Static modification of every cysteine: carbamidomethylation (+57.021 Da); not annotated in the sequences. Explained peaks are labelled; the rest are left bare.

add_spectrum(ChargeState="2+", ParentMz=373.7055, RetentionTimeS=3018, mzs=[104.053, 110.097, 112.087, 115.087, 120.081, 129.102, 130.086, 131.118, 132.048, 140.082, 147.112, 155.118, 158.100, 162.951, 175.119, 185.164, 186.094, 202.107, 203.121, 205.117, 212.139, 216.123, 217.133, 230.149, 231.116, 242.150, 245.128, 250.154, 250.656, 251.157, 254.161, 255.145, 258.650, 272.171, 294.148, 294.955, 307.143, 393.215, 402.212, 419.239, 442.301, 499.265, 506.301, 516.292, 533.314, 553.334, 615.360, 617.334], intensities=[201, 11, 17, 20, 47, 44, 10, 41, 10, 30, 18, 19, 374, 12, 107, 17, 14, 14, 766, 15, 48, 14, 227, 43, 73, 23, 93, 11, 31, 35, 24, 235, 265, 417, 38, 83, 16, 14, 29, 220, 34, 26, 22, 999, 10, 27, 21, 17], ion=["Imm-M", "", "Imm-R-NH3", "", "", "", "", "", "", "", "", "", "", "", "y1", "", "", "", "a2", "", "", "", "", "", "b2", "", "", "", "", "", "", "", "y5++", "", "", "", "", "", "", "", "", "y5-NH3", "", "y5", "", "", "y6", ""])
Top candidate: MVRAGGR
Estimated confidence: 35%
Neutral mass: 745.396 Da

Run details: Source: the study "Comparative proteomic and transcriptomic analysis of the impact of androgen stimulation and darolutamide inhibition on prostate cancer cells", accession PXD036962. Source organism: Homo sapiens. Experimental condition: strain: VCaP; material: prostate cancer cell line. Cleaved with trypsin. Peptides were fragmented with HCD and the spectra were recorded on Q Exactive Plus.